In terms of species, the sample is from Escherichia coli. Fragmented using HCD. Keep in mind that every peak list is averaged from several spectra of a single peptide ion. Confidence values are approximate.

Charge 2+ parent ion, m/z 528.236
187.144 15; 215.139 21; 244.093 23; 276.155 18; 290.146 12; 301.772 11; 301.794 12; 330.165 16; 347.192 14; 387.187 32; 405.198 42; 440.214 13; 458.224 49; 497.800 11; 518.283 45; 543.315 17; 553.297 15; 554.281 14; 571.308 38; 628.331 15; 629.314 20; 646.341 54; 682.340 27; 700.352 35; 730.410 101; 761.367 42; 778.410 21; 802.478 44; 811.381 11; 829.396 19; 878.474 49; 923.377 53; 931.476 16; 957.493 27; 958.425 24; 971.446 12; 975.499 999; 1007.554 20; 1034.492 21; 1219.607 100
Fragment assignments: y2 at 276.155; y3 at 405.198; y4 at 518.283; y5 at 646.341; y6 at 761.367; y3-H2O at 387.187; y5-H2O at 628.331; y5-NH3 at 629.314; b4-H3PO4 at 440.214; b5-H3PO4 at 553.297; b6-H3PO4 at 682.340; b7-H3PO4 at 811.381
Plausible peptides:
* T[Phospho]LDQLEEK 0.99
Elemental formula: C41H71N10O20P
Calculated mass: 1054.4584 Da
Matched intensity: 16%
Cleavages seen: 5 of 7
Protein: Transcriptional regulator SlyA (slyA, P0A8W2)
Protein positions: 66-73
Protein's organism: Escherichia coli